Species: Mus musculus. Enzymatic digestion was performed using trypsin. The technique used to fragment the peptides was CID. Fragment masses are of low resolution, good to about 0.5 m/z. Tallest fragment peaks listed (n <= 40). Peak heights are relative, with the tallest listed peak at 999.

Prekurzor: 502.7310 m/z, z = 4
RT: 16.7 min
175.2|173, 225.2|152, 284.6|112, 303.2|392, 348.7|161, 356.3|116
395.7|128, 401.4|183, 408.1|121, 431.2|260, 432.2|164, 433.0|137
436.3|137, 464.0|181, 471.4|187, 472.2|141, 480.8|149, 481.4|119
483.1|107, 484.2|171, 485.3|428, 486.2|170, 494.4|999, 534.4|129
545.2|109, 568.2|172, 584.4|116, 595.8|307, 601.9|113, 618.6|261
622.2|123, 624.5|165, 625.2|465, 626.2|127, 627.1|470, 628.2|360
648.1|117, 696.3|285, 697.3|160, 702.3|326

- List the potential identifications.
  HSGSGHGHGQGQGQAGHQQR (confident, 99%)

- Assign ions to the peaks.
  175.2,y1
225.2,b2
284.6,y4++
303.2,y2
348.7,y6++
431.2,y3
545.2,b6-H2O
568.2,y4
625.2,y5
696.3,y6
697.3,y6 isotope

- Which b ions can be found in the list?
  b2.

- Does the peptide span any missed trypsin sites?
  Zero missed sites.

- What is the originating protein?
  Filaggrin-2 (Flg2, Q2VIS4), residues 1139 to 1158.